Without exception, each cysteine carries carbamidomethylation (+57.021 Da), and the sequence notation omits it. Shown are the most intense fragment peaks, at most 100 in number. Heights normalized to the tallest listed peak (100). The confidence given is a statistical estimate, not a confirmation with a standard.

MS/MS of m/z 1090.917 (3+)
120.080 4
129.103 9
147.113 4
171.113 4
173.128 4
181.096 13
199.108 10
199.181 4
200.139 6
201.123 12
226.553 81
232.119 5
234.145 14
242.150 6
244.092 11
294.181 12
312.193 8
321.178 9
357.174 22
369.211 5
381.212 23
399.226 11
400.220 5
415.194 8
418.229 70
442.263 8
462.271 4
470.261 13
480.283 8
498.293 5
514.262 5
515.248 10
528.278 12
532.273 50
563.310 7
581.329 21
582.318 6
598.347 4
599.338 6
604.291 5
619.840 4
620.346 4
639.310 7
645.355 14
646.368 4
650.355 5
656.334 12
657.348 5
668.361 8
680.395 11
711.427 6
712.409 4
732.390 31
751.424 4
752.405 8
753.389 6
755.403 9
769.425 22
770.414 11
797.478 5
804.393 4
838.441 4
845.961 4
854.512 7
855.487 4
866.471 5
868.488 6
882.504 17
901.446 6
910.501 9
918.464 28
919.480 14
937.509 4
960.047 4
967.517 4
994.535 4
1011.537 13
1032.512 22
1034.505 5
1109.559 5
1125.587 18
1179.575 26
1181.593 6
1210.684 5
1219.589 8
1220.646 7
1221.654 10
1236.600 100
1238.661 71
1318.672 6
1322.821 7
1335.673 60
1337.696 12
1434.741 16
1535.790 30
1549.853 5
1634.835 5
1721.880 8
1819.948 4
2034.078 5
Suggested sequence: GNKDIQIIENIPTLSVTVVGFNWSINPSSK (99%)
Mods: none
Intensity explained: 73%
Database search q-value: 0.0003
Precursor neutral mass: 3269.729 Da
Explained peaks:
1236.60,y11
1238.66,b11
418.23,y4
1335.67,y12
532.27,y5
732.39,y7
1535.79,y14
918.46,y8
1179.58,y10
1032.51,y9
769.43,b7
357.17,internal DIQ
1125.59,b10
882.50,b8
1434.74,y13
645.36,y6
234.15,y2
181.10,internal PT-H2O
470.26,internal DIQI
1011.54,b9
294.18,internal IPT-H2O
528.28,b5
656.33,b6
201.12,internal LS
244.09,internal EN
399.23,internal PTLS
199.11,internal PT
1221.65,b11-NH3
515.25,y5-NH3
321.18,y3
910.50,b17-NH3^2
129.10,y1-H2O
752.41,b7-NH3
312.19,internal IPT
1721.88,y16
1219.59,y11-NH3
415.19,b4
668.36,b12^2
854.51,a8
1220.65,b11-H2O
639.31,b6-NH3
599.34,internal PTLSVT
901.45,y8-NH3
242.15,internal IQ
868.49,b16^2
514.26,y5-H2O
498.29,internal PTLSV
1549.85,b14
1210.68,a11
400.22,y4-H2O
1634.84,y15
171.11,internal PT-CO
173.13,internal LS-CO
620.35,b11^2 M+1
120.08,immonium F
619.84,b11^2
147.11,y1
1819.95,b17-NH3
994.54,b9-NH3

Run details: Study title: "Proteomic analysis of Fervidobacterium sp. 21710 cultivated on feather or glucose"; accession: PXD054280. Recorded for this sample: organism: Fervidobacterium sp; strain: DSM 21710; genome: CP126500. Proteins were cut into peptides with trypsin. Instrument used: Orbitrap Exploris 480.